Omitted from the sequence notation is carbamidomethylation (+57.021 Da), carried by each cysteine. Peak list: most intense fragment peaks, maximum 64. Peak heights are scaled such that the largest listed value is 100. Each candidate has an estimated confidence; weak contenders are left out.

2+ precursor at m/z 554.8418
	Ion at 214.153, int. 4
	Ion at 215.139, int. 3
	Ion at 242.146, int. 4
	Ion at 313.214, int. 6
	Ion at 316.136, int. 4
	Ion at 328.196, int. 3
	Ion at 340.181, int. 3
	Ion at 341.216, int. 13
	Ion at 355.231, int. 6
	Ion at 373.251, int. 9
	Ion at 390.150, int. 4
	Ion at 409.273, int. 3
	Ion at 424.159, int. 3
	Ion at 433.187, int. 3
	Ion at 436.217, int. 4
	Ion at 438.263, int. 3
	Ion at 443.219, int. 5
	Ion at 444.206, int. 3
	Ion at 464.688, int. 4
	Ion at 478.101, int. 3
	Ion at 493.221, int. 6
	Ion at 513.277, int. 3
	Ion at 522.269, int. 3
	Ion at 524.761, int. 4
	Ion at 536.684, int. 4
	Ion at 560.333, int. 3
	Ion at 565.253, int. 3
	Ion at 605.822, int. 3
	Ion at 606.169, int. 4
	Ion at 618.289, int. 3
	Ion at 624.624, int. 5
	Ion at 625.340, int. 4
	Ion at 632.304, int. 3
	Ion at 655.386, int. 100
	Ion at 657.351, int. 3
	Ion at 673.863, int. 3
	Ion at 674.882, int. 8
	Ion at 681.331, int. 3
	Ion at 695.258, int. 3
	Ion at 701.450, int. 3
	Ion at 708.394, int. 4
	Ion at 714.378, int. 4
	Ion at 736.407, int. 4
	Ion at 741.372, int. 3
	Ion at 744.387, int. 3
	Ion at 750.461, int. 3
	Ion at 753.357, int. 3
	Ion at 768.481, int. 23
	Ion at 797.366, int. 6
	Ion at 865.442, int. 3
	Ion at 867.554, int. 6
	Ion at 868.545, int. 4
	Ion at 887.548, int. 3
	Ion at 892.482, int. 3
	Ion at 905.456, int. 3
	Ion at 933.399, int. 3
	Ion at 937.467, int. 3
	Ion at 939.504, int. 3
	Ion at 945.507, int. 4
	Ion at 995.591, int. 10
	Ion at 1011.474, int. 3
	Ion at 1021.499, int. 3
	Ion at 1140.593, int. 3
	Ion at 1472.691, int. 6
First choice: LGAVLPGQVVR
Assignment confidence: 99%
Modified residues: none
Calculated mass: 1107.6764 Da
Precursor error: -6.7 ppm
Explained intensity: 46%
Bond coverage: 5 of 10
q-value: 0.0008
Species: Mus musculus
Measured neutral mass: 1107.669 Da
Matched peaks: 214.153 is a3, 242.146 is b3, 328.196 is y6++, 341.216 is b4, 373.251 is y3, 655.386 is y6, 768.481 is y7, 867.554 is y8, 995.591 is y10

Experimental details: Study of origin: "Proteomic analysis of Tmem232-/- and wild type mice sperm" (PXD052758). The sample analysed here came from Mus musculus. Recorded for this sample: material: sperm from caudal epididymis; time: 8 weeks old; multiplexed genotypes: Tmem232 knockout and wild type. Enzyme: trypsin. The measurements were made on timsTOF Pro. Fragments with a clear isotope pattern were recalculated as singly charged ions.